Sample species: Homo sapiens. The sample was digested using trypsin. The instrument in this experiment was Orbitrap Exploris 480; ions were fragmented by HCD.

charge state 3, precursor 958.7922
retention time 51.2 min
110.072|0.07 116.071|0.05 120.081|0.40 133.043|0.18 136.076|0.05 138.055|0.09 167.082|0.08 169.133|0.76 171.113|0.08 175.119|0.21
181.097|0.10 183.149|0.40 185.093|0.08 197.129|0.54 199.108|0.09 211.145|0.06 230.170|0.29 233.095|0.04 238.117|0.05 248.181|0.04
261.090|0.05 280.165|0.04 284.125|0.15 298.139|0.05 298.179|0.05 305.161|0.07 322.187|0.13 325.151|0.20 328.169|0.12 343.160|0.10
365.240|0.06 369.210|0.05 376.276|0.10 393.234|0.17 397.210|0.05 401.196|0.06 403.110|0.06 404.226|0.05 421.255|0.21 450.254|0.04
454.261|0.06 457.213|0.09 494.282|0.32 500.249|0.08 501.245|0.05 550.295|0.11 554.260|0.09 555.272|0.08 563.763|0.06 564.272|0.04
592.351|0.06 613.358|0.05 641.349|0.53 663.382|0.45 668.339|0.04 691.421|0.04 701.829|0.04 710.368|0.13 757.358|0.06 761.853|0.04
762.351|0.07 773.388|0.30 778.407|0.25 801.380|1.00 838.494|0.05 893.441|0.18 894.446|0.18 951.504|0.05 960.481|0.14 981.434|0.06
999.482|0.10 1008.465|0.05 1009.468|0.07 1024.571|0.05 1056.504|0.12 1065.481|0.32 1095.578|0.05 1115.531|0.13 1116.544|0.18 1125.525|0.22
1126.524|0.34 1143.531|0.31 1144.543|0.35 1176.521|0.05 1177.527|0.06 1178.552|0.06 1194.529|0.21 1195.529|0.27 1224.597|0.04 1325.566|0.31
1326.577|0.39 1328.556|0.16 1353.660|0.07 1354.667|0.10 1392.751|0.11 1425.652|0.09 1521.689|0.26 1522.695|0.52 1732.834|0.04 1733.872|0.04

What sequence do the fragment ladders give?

From precursor m/z 958.7922 and charge 3+, the neutral mass comes to 2873.355 Da.

y ladder as read from the C-terminus, with water plus a proton (19.018) as the base:
y1 175.119: +156.101 = R
y2 322.187: +147.068 = F
y3 421.255: +99.068 = V
y4 550.295: +129.040 = E
y5 663.382: +113.087 = L/I
y6 778.407: +115.025 = D
y7 893.441: +115.034 = D
y8 1008.465: +115.024 = D
y9 1065.481: +57.016 = G
y10 1194.529: +129.048 = E
y11 1325.566: +131.037 = M
y13 1521.689: +196.123 = a gap that may be P + V (this step gives no order)
From the last y ion up to MH+: 1352.67 = an unresolved gap

b ions, from the N-terminus, starting at a proton (1.007):
b1 393.234: +392.227 = Y with the terminal +229.16
b2 494.282: +101.048 = T
b3 641.349: +147.067 = F
b4 801.380: +160.031 = C(+57.02)
b6 999.482: +198.102 = a gap that may be P + T (this step gives no order)
b7 1056.504: +57.022 = G
b8 1143.531: +87.027 = S
b10 1353.660: +210.129 = a gap that may be L/I + P (this step gives no order)

From these steps alone: [+229.1629]-YTFC[+57.0215]{198.102}GS{210.129}{196.123}MEGDDDLEVFR. Read L as L or I.

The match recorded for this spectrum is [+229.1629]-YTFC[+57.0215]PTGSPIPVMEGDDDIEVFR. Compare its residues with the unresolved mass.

198.102: PT, 198.100 by calculation
210.129: PI, 210.137 by calculation
196.123: PV, 196.121 by calculation
The whole peptide comes to 2873.345 Da, against 2873.355 measured.

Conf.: 0.99
Peak assignments:
175.12,y(1) +R
322.19,y(2) +F
421.26,y(3) +V
550.30,y(4) +E
663.38,y(5) +I
778.41,y(6) +D
893.44,y(7) +D
1008.47,y(8) +D
1065.48,y(9) +G
1194.53,y(10) +E
1325.57,y(11) +M
1521.69,y(13) +PV
393.23,b(1) +[+229.1629]-Y
494.28,b(2) +T
641.35,b(3) +F
801.38,b(4) +C[+57.0215]
999.48,b(6) +PT
1056.50,b(7) +G
1143.53,b(8) +S
1353.66,b(10) +PI
305.16,y(2)-NH3
404.23,y(3)-NH3
1176.52,y(10)-H2O
1125.53,b(8)-H2O
365.24,a(1)
613.36,a(3)
773.39,a(4)
167.08,SP-H2O internal
169.13,PV-CO internal
171.11,PT-CO internal
181.10,PT-H2O internal
183.15,PI-CO internal
185.09,SP internal
197.13,PV internal
199.11,PT internal
211.15,PI internal
233.10,ME-CO internal
261.09,ME internal
328.17,PVM internal
343.16,PTGS internal
403.11,GDDD internal
457.21,PVME internal
120.08,immonium F
133.04,immonium C(cam)
136.08,immonium Y
230.17,cleaved tag
894.45,y(7) iso1
1144.54,b(8) iso1
1177.53,y(10)-H2O iso1
1195.53,y(10) iso1
1326.58,y(11) iso1
1354.67,b(10) iso1